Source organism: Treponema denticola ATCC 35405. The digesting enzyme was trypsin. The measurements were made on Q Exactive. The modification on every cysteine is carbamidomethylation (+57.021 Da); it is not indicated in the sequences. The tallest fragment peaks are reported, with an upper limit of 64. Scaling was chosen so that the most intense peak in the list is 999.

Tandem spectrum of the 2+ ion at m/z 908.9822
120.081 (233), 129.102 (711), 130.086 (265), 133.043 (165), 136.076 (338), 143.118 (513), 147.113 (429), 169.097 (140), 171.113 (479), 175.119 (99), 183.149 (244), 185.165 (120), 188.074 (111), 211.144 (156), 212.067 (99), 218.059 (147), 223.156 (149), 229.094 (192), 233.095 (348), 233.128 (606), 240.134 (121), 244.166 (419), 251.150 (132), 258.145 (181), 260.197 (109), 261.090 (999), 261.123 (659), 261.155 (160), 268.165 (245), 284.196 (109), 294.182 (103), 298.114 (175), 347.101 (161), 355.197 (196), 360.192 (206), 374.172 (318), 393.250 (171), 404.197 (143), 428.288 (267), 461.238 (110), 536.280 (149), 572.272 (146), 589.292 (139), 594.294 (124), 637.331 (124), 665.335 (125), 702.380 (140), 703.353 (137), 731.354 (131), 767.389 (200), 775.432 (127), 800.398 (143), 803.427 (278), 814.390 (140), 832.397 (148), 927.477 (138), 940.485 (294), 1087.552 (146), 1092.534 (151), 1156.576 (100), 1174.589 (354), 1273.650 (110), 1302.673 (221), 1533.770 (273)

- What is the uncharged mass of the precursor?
  The value is 1815.950 Da, the product of (m/z − 1.00728) and 2.

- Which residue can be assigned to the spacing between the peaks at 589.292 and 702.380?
  The gap amounts to 113.088; the matching residue is leucine or isoleucine (L/I) at residue mass 113.084.

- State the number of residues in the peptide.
  It has 16 residues.

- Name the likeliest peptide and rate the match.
  GILPYVSFHTIQNAEK [0.99]

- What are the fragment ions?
  147.113	y1
461.238	y4
589.292	y5
702.380	y6
803.427	y7
940.485	y8
1087.552	y9
1174.589	y10
1273.650	y11
637.331	y11++
1533.770	y13
767.389	y13++
171.113	b2
284.196	b3
129.102	y1-H2O
130.086	y1-NH3
258.145	y2-H2O
572.272	y5-NH3
1156.576	y10-H2O
143.118	a2
360.192	int(PYV)
594.294	int(PYVSF)
731.354	int(PYVSFH)
120.081	immonium F
136.076	immonium Y

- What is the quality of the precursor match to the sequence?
  Calculated m/z 908.9832 implies an error of -1.1 ppm.